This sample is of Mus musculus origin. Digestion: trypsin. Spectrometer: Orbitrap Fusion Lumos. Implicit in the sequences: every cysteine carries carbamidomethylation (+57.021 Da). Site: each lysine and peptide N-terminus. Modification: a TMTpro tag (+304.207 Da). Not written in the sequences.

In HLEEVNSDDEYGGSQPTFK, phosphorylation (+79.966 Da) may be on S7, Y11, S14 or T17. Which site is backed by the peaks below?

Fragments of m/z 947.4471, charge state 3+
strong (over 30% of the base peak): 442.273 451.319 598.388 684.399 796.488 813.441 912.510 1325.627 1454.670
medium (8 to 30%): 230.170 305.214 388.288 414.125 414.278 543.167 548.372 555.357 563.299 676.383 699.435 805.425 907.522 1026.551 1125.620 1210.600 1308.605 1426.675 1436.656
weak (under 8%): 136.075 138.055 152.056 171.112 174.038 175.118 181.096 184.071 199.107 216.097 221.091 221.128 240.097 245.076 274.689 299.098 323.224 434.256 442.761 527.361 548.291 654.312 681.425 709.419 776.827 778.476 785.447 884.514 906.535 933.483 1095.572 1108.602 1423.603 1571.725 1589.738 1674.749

The modification is on S7: HLEEVNS(+79.97)DDEYGGSQPTFK. The assignment to S7 agrees with b10++ at 776.827 and b9 at 1423.603, while the assignment to Y11 does not. Ion evidence (b10++ at 776.827, y8 at 1125.620 and b9 at 1423.603) fits S7, not S14. Looking at y3 at 699.435, y4 at 796.488 and y8 at 1125.620, the match is with S7, not with T17.

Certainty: high, 99%
Peaks accounted for:
451.32 → y1 +K
598.39 → y2 +F
699.44 → y3 +T
796.49 → y4 +P
1125.62 → y8
442.27 → b1 +H
555.36 → b2 +L
684.40 → b3 +E
813.44 → b4 +E
912.51 → b5 +V
1026.55 → b6 +N
1423.60 → b9 +S(+79.97)DD
776.83 → b10++ +E
681.43 → y3-H2O
778.48 → y4-H2O
906.54 → y5-H2O
907.52 → y5-NH3
1108.60 → y8-NH3
1095.57 → b7-H3PO4
548.29 → b7-H3PO4++
1210.60 → b8-H3PO4
1325.63 → b9-H3PO4
1454.67 → b10-H3PO4
1674.75 → b12-H3PO4
414.28 → a1
527.36 → a2
785.45 → a4
884.51 → a5
171.11 → int(PT-CO)
181.10 → int(PT-H2O)
199.11 → int(PT)
216.10 → int(SQ)
221.09 → int(YG)
245.08 → int(DE)
136.08 → imm Y
305.21 → whole tag